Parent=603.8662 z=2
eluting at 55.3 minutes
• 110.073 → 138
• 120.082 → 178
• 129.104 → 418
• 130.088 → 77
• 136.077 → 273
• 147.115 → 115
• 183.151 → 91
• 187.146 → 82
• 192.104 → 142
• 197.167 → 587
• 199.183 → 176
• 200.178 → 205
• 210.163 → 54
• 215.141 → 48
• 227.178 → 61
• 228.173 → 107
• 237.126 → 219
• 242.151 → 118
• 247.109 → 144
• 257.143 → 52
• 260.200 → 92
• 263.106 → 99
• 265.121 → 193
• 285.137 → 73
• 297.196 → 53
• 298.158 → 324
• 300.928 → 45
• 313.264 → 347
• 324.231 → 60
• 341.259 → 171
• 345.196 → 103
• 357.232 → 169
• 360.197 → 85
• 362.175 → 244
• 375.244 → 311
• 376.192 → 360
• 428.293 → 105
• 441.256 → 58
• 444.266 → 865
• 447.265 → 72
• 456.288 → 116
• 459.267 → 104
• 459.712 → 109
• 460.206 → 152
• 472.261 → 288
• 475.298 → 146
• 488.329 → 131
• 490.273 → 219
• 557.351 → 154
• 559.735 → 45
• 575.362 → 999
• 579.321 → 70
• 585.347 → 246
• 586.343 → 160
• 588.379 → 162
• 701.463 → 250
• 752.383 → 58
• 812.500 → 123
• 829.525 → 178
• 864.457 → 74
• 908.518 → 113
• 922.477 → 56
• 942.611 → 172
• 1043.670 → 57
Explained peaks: y1-H2O 129.104, y1-NH3 130.088, immonium Y 136.077, y1 147.115, a2 237.126, b2-H2O 247.109, y2 260.200, b2 265.121, b3-H2O 360.197, y4 475.298, y5 588.379, y6 701.463, y7-NH3 812.500, y7 829.525, y8 942.611
Ranked matches: {"YTIQLLSQLK": 0.99}
Mods: none; Elemental formula: C56H95N13O16; Theoretical neutral mass: 1205.7020 Da; Error: +13.1 ppm; Share of listed intensity explained: 23%; Bonds covered: 7 of 9; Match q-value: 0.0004; Source protein: Response regulator transcription factor (KIJ12_05880, A0A9Q3SXI2); Location: 217-226; Species: Leuconostoc gasicomitatum; Order taken from the database: Y1-T2, S7-Q8

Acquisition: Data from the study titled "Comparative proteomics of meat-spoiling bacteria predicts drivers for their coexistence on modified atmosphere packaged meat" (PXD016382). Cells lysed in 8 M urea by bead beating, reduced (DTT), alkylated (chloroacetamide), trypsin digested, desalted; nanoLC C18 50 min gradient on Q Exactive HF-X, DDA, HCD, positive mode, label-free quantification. Experimental condition: material: bacterial cells; medium: meat simulation medium; time: exponential growth phase. The proteins had been digested by trypsin. Spectra were acquired by HCD fragmentation; the instrument was Q Exactive HF-X.